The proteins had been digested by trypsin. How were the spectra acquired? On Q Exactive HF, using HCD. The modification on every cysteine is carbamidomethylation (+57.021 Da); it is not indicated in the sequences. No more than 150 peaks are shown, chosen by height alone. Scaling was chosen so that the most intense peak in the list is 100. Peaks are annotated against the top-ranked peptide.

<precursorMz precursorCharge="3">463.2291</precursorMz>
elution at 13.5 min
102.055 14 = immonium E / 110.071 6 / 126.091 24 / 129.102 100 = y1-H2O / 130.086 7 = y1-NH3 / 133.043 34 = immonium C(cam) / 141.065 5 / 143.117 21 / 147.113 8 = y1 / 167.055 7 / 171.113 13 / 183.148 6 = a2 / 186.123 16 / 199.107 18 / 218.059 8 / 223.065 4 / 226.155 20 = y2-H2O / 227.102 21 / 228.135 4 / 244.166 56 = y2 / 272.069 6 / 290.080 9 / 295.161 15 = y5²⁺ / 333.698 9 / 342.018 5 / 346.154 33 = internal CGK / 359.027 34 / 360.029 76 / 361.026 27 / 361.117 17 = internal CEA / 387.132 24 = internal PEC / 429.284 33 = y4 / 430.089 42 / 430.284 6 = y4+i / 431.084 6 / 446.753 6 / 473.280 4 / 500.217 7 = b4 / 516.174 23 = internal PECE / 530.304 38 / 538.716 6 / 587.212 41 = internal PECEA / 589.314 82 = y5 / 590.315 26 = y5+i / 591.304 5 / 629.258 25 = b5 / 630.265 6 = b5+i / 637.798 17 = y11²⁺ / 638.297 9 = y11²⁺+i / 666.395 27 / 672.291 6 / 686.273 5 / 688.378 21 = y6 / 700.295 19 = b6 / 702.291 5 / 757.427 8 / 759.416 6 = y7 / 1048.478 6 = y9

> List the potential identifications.
LPECEAVCGKPK (confidence 0.99)